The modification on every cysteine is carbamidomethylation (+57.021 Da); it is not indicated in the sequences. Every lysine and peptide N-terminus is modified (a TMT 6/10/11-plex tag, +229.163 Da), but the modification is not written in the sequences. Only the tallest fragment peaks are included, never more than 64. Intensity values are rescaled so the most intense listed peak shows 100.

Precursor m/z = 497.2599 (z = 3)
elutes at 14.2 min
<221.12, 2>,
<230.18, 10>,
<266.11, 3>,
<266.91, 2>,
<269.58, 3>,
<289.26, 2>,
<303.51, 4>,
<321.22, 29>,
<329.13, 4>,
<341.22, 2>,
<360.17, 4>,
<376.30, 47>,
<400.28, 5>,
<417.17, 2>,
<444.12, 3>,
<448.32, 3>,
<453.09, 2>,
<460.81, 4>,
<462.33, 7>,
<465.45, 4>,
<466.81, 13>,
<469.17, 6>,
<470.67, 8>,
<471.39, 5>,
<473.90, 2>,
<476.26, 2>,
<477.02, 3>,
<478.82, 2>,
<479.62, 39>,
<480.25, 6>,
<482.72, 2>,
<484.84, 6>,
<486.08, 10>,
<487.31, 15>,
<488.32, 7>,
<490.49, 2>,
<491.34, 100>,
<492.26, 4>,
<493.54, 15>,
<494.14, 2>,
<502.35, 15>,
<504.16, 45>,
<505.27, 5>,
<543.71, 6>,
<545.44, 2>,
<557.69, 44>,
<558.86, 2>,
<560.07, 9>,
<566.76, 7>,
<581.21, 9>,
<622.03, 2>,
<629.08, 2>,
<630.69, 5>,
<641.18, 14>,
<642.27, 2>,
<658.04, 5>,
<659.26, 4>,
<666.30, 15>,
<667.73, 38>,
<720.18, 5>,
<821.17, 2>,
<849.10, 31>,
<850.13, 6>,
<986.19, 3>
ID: VACCEHQK
Estimated confidence: 0.99
Molecular formula: C56[13C]8H106N16[15N]2O18S2 | Theoretical neutral mass: 1488.7583 Da | Precursor mass error: -0.3 ppm | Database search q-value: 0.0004 | Organism: Mus musculus | Precursor neutral mass: 1488.758 Da
Assignments:
  321.22 y3++
  329.13 b1
  376.30 y1
  400.28 b2
  486.08 y2-H2O
  491.34 precursor-H2O+++
  493.54 b6++
  504.16 y2
  505.27 y2 isotope
  557.69 b7++
  560.07 b3
  581.21 y7++
  641.18 y3
  642.27 y3 isotope
  720.18 b4
  849.10 b5
  850.13 b5 isotope
  986.19 b6

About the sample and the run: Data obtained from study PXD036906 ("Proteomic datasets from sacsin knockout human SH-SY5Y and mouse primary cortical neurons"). Species sampled: Mus musculus. enzyme=trypsin. Peptide fragmentation: CID. Fragment m/z values are accurate only to about 0.5.